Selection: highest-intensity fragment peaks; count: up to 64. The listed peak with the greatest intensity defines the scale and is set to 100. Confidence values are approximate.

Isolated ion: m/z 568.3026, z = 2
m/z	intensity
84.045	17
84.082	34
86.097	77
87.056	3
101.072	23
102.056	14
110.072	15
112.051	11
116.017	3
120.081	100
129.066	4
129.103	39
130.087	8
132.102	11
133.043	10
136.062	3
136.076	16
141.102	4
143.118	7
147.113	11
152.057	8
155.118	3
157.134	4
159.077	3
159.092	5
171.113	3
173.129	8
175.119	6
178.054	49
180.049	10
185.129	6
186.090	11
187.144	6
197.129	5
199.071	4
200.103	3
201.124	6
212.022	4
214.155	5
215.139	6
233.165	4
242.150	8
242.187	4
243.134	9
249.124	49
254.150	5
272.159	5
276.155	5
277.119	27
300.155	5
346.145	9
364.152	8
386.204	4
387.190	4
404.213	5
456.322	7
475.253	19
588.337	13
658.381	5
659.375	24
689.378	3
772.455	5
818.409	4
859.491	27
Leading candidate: FESIAIAQEK 99%
Modified residues: none
Calculated mass: 1134.5921 Da
Matched intensity: 68%
Organism: Mus musculus
Observed mass: 1134.591 Da
Order not fixed by the main ion series: F1-E2
Ions assigned:
147.113 y1 +K
276.155 y2 +E
404.213 y3 +Q
475.253 y4 +A
588.337 y5 +I
659.375 y6 +A
772.455 y7 +I
859.491 y8 +S
277.119 b2 +FE
364.152 b3 +S
129.103 y1-H2O
130.087 y1-NH3
386.204 y3-H2O
387.190 y3-NH3
346.145 b3-H2O
249.124 a2
157.134 internal-IA-CO
173.129 internal-SI-CO
185.129 internal-IA
200.103 internal-AQ
201.124 internal-SI
254.150 internal-SIA-H2O
272.159 internal-SIA
84.045 Imm-E-H2O
84.082 Imm-K-NH3
86.097 Imm-L/I
101.072 Imm-Q
102.056 Imm-E
120.081 Imm-F

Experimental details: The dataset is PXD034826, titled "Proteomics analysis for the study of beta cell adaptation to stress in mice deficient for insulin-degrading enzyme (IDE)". Source species: Mus musculus. Recorded for this sample: strain: NOD; material: pancreatic islets. Protein cleavage by trypsin. Instrument | timsTOF. Fragment m/z values are singly charged equivalents where a charge could be assigned, and as recorded otherwise.